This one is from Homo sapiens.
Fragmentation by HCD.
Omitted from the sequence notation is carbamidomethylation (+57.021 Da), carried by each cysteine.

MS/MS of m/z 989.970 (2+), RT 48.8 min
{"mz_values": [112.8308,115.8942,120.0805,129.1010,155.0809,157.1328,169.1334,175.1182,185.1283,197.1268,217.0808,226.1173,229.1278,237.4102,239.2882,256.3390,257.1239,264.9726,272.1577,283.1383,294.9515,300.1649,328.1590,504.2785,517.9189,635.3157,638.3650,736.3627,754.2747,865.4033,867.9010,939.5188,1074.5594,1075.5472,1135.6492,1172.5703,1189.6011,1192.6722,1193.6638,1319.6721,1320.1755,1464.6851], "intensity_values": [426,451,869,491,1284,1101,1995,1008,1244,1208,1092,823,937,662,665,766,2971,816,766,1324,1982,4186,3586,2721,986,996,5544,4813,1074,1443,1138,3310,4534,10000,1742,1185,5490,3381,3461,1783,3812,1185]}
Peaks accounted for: 175.12 y1 +R | 504.28 y4 +TEV | 635.32 y5 +M | 736.36 y6 +T | 865.40 y7 +Q(deam) | 1075.55 y9 +PI | 1189.60 y10 +N | 1464.69 y13 +SGM | 185.13 b2 +AL | 272.16 b3 +S | 1172.57 y10-NH3 | 157.13 a2
Shortlist:
1) ALSENSGMNPIQ(deam)TMTEVR - 95%
PTMs: deamidation on Q12
Theoretical neutral mass: 1977.9136 Da
Matched intensity: 36%
Backbone bonds with an ion: 10 of 17
Taxon: Homo sapiens
Neutral mass: 1977.925 Da
Residues the ladder does not order: A1-L2, E4-N5, S6-M8, P10-I11, T15-V17